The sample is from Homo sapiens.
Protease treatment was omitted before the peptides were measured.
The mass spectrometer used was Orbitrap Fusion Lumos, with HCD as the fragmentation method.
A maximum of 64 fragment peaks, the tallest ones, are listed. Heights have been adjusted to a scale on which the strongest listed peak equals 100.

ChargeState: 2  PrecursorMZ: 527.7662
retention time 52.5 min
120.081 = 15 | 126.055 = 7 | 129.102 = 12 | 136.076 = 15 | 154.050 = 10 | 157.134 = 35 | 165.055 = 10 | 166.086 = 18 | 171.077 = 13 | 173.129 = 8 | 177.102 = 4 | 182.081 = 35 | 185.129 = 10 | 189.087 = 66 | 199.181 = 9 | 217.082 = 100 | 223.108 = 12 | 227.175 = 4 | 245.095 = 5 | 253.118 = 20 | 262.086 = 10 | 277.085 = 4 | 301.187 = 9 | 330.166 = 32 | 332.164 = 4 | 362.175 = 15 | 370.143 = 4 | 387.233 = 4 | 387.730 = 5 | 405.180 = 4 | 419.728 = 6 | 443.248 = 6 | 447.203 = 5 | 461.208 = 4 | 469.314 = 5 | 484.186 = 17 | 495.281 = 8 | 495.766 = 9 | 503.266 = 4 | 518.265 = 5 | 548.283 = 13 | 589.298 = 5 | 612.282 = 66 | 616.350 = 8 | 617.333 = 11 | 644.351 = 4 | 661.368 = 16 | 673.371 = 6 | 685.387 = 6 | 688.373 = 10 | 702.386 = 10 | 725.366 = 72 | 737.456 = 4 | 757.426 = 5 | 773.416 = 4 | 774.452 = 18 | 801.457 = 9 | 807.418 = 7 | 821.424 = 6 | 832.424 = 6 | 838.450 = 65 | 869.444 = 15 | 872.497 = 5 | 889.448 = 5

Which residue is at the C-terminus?
F (phenylalanine).

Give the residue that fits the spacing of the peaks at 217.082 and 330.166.
Difference 113.084, in line with leucine or isoleucine (L/I) (residue mass 113.084).

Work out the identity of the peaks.
y1 (166.086); y2 (223.108); y3 (370.143); y4 (484.186); y5 (612.282); y6 (725.366); y7 (838.450); y7(2+) (419.728); b2 (217.082); b3 (330.166); b4 (443.248); b6 (685.387); b7 (832.424); b8 (889.448); y5-CH4SO (548.283); y6-CH4SO (661.368); y7-CH4SO (774.452); y7-NH3 (821.424); y7-CH4SO(2+) (387.730); a2 (189.087); precursor-CH4SO(2+) (495.766); LL-CO internal (199.181); LL internal (227.175); NM[Oxidation] internal (262.086); KNM[Oxidation]G internal (447.203); LLKN internal (469.314); LKNM[Oxidation] internal (503.266); F immonium (120.081)

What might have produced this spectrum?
{"SELLKNM[Oxidation]GF": "secure, 99%"}

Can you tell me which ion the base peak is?
The signal at m/z 217.082 is annotated b2: the first 2 residues (SE), charge 1+.

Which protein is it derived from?
Spatacsin (SPG11, Q96JI7), residues 742 to 750.

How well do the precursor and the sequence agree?
A theoretical m/z of 527.7655 puts the error at +1.3 ppm.